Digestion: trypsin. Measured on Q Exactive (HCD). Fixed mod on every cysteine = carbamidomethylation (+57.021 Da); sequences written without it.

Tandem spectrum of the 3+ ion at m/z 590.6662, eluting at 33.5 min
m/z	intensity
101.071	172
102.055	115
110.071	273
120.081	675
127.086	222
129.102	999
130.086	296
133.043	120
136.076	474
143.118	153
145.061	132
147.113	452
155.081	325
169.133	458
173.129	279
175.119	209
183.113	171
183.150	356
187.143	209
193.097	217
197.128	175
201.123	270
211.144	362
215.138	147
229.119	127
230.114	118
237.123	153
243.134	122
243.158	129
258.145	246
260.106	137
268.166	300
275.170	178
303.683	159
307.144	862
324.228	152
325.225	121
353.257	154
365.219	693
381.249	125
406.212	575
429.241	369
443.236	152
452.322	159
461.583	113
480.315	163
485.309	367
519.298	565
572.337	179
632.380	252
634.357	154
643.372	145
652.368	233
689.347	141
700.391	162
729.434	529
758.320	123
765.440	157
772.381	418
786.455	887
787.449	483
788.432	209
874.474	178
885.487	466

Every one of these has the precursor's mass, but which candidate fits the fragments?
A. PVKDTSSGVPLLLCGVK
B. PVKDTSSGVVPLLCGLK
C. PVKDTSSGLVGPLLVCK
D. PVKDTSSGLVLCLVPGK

Choice C (PVKDTSSGLVGPLLVCK). The matched b and y ions number 5 for A, 5 for B, 12 for C and 7 for D.

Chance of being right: 0.99
Labelled peaks: y1-18 (129.102), y1-17 (130.086), C(cam) immonium (133.043), y1 (147.113), a2 (169.133), b2 (197.128), SGL internal (258.145), GPL internal (268.166), y2 (307.144), PLL internal (324.228), b3 (325.225), y6^2+ (365.219), GPLL internal (381.249), y3 (406.212), b9^2+ (443.236), y4 (519.298), y5 (632.380), y6 (729.434), b8 (772.381), y7 (786.455)